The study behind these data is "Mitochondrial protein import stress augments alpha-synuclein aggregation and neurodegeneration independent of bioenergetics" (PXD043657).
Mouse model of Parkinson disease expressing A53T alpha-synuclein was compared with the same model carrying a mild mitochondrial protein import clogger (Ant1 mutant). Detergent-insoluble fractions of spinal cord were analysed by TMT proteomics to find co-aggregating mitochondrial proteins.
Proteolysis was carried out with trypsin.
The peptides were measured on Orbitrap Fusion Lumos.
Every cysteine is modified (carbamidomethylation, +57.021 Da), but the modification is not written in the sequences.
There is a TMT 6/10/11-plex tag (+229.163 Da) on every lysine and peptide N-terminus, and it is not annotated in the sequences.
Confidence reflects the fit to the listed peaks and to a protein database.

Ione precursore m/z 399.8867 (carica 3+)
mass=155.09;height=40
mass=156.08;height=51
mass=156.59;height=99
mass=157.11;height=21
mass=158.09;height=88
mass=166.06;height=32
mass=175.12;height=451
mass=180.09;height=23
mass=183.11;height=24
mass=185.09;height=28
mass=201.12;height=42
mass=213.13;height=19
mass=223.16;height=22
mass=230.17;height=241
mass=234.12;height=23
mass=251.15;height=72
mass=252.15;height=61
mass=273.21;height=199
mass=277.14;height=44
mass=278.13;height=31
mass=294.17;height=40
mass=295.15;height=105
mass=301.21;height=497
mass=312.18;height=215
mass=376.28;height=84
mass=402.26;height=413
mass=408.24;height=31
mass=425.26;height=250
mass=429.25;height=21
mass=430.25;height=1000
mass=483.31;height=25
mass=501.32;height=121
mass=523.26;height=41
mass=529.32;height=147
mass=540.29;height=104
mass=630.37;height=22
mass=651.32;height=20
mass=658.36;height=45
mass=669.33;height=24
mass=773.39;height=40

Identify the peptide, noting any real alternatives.
AEVEN(+0.98)LHR - 0.99

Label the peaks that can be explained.
156.59 y2++, 157.11 y1-H2O, 158.09 y1-NH3, 175.12 y1, 213.13 y3++, 223.16 internal LH-CO, 230.17 tag ion, 251.15 internal LH, 273.21 a1, 294.17 y2-H2O, 295.15 y2-NH3, 301.21 b1, 312.18 y2, 402.26 a2, 408.24 y3-NH3, 425.26 y3, 430.25 b2, 501.32 a3, 523.26 y4-NH3, 529.32 b3, 540.29 y4, 630.37 a4, 651.32 y5-H2O, 658.36 b4, 669.33 y5, 773.39 b5